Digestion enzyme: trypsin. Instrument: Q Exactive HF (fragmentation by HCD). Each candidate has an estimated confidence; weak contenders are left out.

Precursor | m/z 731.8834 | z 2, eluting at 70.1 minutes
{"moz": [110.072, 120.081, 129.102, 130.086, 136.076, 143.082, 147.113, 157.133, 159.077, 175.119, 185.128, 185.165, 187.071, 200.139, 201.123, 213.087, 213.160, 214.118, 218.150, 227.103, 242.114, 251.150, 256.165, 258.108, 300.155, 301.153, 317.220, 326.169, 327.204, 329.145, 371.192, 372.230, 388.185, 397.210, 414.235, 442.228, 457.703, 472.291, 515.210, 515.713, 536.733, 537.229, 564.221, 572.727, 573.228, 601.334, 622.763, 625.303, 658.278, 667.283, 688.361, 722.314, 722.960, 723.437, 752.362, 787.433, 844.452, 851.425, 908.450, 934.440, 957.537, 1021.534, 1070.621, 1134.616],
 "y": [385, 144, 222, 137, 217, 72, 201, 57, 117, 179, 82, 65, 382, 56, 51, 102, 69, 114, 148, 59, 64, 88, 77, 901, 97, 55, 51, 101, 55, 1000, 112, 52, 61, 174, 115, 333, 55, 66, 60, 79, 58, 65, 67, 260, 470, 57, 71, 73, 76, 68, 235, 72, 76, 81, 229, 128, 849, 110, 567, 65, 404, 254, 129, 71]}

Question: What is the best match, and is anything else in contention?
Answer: DAAALLGVSEM[+15.9949]TIR
Conf.: 99%

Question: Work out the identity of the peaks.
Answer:
329.145 b4
258.108 b3
844.452 y8-CH4SO
908.450 y8
957.537 y9-CH4SO
187.071 b2
442.228 b5
1021.534 y9
688.361 y6-CH4SO
752.362 y6
175.119 y1
1070.621 y10-CH4SO
787.433 y7-CH4SO
159.077 a2
414.235 a5
214.118 int. AAA
851.425 y7
256.165 int. AAL
1134.616 y10
472.291 y4-CH4SO
601.334 y5-CH4SO
301.153 a4
327.204 int. AAAL